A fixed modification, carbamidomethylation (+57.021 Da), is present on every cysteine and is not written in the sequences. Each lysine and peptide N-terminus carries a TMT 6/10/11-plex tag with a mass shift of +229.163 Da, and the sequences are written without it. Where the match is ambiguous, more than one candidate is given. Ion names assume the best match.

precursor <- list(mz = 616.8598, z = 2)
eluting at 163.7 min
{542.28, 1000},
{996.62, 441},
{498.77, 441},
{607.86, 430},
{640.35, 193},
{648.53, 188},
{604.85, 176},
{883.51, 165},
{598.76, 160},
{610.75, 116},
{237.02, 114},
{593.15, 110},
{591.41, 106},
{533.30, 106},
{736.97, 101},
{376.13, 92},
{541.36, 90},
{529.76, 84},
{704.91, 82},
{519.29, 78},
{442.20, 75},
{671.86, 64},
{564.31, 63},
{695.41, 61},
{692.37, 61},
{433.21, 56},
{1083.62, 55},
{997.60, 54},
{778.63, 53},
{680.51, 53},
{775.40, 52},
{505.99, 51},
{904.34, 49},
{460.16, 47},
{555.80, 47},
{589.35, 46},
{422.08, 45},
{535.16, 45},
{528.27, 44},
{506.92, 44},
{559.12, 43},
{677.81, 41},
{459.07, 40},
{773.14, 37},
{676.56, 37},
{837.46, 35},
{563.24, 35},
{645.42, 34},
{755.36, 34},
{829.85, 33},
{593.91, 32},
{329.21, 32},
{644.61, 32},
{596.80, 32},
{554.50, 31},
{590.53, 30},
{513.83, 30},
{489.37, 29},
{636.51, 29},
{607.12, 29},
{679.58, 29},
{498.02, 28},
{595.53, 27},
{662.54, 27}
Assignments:
mz,ion
237.02,y2
329.21,b1
442.20,b2
460.16,y4-H2O
541.36,b3
593.15,y5
607.86,parent-H2O++
640.35,b4
692.37,y6
755.36,b5
883.51,b6
904.34,y8
996.62,b7
997.60,b7 M+1
1083.62,b8
Top candidate: VLVVDQLSM (99%)
Molecular formula: C52[13C]4H98N11[15N]O16S | Calculated mass: 1231.7049 Da | Precursor mass error: +0.1 ppm | Matched intensity: 32% | Backbone bonds with an ion: 8 of 8 | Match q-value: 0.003 | Organism: Homo sapiens | Termini: one end was not made by the enzyme | Order not shown by the fragments: none

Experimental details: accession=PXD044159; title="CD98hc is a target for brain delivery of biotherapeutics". The analysed material came from Homo sapiens. The peptides come from proteins digested with trypsin. Which instrument and fragmentation? Orbitrap Fusion and CID. The fragment scans are low resolution (about ±0.5 m/z).